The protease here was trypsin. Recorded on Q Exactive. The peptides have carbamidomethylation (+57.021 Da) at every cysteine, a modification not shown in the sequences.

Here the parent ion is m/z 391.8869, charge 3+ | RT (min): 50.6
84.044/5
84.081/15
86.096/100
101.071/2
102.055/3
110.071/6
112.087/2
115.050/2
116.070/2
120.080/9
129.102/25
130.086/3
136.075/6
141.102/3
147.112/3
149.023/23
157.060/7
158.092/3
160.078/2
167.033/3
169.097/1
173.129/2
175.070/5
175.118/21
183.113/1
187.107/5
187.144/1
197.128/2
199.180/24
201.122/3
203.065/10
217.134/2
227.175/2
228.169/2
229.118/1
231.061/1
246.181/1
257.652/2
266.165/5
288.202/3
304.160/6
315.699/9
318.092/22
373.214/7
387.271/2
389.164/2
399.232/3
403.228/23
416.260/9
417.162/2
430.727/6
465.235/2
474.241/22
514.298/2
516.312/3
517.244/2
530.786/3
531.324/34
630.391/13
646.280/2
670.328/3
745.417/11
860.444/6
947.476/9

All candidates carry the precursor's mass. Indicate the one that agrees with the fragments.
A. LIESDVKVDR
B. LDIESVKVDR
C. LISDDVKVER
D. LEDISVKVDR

Candidate C. Matched ions (b and y): 5 for A, 3 for B, 15 for C and 2 for D.

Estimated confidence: 99%
Assignments: 84.044: imm. E-H2O | 84.081: imm. K-NH3 | 86.096: imm. L/I | 102.055: imm. E | 112.087: imm. R-NH3 | 158.092: y1-NH3 | 173.129: internal IS-CO | 175.070: internal SD-CO | 175.118: y1 | 183.113: internal IS-H2O | 199.180: a2 | 201.122: internal IS | 203.065: internal SD | 227.175: b2 | 228.169: internal VK | 229.118: internal VE | 231.061: internal DD | 257.652: y4-NH3^2 | 266.165: y4^2 | 304.160: y2 | 315.699: y5^2 | 318.092: internal SDD | 373.214: y6^2 | 403.228: y3 | 417.162: internal SDDV | 430.727: y7^2 | 465.235: y8-H2O^2 | 474.241: y8^2 | 514.298: y4-NH3 | 530.786: y9^2 | 531.324: y4 | 630.391: y5 | 745.417: y6 | 860.444: y7 | 947.476: y8